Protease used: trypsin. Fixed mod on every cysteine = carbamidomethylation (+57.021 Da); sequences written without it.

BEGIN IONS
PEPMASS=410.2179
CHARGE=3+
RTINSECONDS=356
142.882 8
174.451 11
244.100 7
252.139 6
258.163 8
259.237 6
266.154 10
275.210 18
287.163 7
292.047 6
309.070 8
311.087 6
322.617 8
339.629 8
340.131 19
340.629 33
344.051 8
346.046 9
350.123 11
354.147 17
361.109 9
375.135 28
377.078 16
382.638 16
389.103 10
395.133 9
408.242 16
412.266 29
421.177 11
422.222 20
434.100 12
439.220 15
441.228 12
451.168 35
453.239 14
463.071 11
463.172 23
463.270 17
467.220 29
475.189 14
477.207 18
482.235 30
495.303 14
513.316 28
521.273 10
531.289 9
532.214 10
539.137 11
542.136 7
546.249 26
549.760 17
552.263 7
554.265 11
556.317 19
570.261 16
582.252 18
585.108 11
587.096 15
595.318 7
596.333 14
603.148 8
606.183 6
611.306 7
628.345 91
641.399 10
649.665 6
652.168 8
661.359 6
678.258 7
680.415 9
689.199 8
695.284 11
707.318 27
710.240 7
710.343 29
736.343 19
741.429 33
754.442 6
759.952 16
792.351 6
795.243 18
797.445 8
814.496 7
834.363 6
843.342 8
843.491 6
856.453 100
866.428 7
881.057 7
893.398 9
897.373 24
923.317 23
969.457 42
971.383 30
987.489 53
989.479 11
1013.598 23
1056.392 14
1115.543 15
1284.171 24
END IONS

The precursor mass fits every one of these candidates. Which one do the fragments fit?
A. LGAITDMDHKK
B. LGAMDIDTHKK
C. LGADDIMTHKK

The answer is B, LGAMDIDTHKK. Matched ions (b and y): 4 for A, 8 for B and 5 for C.

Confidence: near certain, 99%
Labelled peaks: 275.210 is y2, 375.135 is internal GAMD, 412.266 is y3, 475.189 is internal MDID, 482.235 is internal DTHK, 495.303 is y4-H2O, 513.316 is y4, 549.760 is y10-NH3^2, 611.306 is y5-NH3, 628.345 is y5, 741.429 is y6, 856.453 is y7, 987.489 is y8, 1115.543 is y10